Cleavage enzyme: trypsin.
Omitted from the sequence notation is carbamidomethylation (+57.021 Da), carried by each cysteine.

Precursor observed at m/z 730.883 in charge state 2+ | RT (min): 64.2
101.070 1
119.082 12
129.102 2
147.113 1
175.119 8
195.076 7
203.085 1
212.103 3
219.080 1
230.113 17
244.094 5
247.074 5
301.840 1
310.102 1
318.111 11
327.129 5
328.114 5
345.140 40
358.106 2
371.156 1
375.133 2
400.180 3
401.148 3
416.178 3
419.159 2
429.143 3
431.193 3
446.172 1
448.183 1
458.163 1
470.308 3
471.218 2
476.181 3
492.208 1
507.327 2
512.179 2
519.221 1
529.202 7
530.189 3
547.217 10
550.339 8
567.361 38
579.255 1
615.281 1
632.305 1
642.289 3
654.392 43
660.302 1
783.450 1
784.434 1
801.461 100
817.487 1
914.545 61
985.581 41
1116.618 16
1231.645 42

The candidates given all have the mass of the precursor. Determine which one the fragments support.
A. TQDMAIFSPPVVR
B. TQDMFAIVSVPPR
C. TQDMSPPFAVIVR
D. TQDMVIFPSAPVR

TQDMAIFSPPVVR, choice A.

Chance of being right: 0.99
Labelled peaks:
- 101.070: immonium Q
- 175.119: y1
- 203.085: internal-MA
- 212.103: b2-H2O
- 219.080: internal-DM-CO
- 230.113: b2
- 244.094: internal-QD
- 247.074: internal-DM
- 318.111: internal-DMA
- 327.129: b3-H2O
- 328.114: b3-NH3
- 345.140: b3
- 375.133: internal-QDM
- 431.193: internal-DMAI
- 446.172: internal-QDMA
- 448.183: a4
- 470.308: y4
- 476.181: b4
- 519.221: a5
- 529.202: b5-H2O
- 530.189: b5-NH3
- 547.217: b5
- 550.339: y5-NH3
- 567.361: y5
- 632.305: a6
- 642.289: b6-H2O
- 654.392: y6
- 660.302: b6
- 783.450: y7-H2O
- 784.434: y7-NH3
- 801.461: y7
- 914.545: y8
- 985.581: y9
- 1116.618: y10
- 1231.645: y11